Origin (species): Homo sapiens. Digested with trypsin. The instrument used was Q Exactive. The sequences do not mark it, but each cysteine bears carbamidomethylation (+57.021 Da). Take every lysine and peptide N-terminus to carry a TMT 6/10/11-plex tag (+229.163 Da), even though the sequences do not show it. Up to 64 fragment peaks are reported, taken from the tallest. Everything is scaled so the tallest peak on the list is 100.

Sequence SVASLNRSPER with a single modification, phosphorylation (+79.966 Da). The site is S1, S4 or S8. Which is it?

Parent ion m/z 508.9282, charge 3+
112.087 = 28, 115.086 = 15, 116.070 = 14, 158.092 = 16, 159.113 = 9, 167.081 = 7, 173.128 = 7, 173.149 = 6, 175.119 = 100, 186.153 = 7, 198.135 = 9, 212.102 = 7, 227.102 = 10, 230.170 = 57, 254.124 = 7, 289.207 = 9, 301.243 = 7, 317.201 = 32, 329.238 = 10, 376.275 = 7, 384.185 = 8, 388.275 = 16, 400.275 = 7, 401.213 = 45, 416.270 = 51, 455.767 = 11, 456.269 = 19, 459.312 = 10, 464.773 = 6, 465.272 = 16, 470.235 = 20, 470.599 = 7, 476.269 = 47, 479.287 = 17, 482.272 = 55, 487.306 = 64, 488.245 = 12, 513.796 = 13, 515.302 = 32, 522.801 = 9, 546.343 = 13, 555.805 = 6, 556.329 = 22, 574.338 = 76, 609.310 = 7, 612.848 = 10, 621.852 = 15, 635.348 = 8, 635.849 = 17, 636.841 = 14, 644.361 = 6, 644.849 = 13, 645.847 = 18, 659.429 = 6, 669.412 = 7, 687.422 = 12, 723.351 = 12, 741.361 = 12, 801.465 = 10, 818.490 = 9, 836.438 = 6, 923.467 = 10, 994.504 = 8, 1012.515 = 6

So it is S8: SVASLNRS[Phospho]PER. b7++ at 479.287, b4 at 574.338 and b5 at 687.422 will fit S8 but will not fit S4. ion(s): b2 at 416.270, b3 at 487.306 and b4 at 574.338 | fits: S8 | does not fit: S1.

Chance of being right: 99%
Peaks accounted for: 112.087 Imm-R-NH3; 158.092 y1-NH3; 175.119 y1; 227.102 internal PE; 230.170 intact tag; 289.207 a1; 317.201 b1; 384.185 y3-NH3; 388.275 a2; 401.213 y3; 416.270 b2; 459.312 a3; 470.235 y4-H3PO4; 476.269 precursor-H3PO4+++; 479.287 b7++; 487.306 b3; 513.796 b8-H3PO4++; 546.343 a4; 555.805 y10-H3PO4++; 556.329 b4-H2O; 574.338 b4; 659.429 a5; 669.412 b5-H2O; 687.422 b5; 801.465 b6